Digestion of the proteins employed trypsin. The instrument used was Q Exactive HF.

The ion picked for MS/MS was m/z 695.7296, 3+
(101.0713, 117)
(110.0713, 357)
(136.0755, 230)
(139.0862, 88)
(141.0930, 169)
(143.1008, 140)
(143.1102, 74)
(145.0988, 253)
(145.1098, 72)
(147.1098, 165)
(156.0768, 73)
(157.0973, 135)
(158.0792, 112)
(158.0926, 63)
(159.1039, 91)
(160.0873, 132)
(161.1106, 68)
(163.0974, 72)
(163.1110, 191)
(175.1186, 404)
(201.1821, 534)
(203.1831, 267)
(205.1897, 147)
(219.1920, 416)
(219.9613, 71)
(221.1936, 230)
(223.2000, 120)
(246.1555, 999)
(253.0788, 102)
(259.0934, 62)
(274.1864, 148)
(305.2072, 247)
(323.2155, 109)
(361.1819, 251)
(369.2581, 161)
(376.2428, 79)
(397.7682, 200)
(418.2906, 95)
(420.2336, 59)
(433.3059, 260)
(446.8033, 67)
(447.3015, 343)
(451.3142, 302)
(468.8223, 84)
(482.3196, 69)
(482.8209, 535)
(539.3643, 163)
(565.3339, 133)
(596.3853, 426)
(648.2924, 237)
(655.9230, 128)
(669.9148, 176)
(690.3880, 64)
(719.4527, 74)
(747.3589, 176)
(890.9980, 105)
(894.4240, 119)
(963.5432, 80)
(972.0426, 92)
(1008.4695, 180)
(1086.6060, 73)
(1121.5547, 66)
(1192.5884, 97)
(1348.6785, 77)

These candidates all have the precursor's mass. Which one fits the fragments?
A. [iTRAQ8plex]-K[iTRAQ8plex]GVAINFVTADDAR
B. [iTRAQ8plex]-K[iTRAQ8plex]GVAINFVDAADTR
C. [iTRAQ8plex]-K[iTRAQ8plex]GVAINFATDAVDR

[iTRAQ8plex]-K[iTRAQ8plex]GVAINFVTADDAR, labeled A.

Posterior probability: 0.99
Matched peaks: 157.0973 -> int. GV, 158.0926 -> y(1)-NH3, 175.1186 -> y(1), 246.1555 -> y(2), 361.1819 -> y(3), 369.2581 -> b(1)^2, 397.7682 -> b(2)^2, 447.3015 -> b(3)^2, 482.8209 -> b(4)^2, 539.3643 -> b(5)^2, 596.3853 -> b(6)^2, 648.2924 -> y(6), 669.9148 -> b(7)^2, 719.4527 -> b(8)^2, 747.3589 -> y(7), 894.4240 -> y(8), 1008.4695 -> y(9), 1121.5547 -> y(10), 1192.5884 -> y(11), 1348.6785 -> y(13)